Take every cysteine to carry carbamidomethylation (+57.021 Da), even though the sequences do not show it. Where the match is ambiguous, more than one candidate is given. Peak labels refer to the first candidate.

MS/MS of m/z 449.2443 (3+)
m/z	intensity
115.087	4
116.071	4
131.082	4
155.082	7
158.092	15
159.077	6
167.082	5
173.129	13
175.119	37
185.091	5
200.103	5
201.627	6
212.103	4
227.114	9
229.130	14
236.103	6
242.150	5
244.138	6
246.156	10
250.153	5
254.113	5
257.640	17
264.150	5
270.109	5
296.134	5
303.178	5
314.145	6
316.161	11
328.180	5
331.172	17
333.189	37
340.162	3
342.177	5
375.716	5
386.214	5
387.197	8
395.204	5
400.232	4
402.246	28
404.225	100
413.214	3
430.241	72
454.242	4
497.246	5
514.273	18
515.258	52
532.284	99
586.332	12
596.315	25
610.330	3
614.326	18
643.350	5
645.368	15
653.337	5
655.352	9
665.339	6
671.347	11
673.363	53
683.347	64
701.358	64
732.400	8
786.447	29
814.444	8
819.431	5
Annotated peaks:
ion	m/z
AS-CO internal	131.082
y1-NH3	158.092
AS internal	159.077
PS-H2O internal	167.082
y1	175.119
PS internal	185.091
QA internal	200.103
b2-NH3	227.114
y2-NH3	229.130
LQ internal	242.150
b2	244.138
y2	246.156
y5-H2O^2	257.640
b5^2	264.150
a3	303.178
b3-NH3	314.145
y3-NH3	316.161
b3	331.172
y3	333.189
b7-H2O^2	342.177
y4-H2O	386.214
y4-NH3	387.197
a4	402.246
y4	404.225
b4-NH3	413.214
b4	430.241
y5-H2O	514.273
y5-NH3	515.258
y5	532.284
a6	586.332
b6-H2O	596.315
b6	614.326
y6	645.368
p^2	673.363
b7-H2O	683.347
b7	701.358
y7	732.400
a8	786.447
b8	814.444
y8	819.431
Assignment: SRSVPSSLQASAR (firm)
Modifications: none; Precursor error: +0.1 ppm; Intensity explained: 87%; Backbone bonds with an ion: 11 of 12; Residues the ladder does not order: S1-R2

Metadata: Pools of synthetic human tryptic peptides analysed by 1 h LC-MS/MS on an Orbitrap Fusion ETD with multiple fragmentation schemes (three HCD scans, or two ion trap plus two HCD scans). The sample: run type: standard. How were the ions fragmented? By HCD. The peptides are synthetic standards.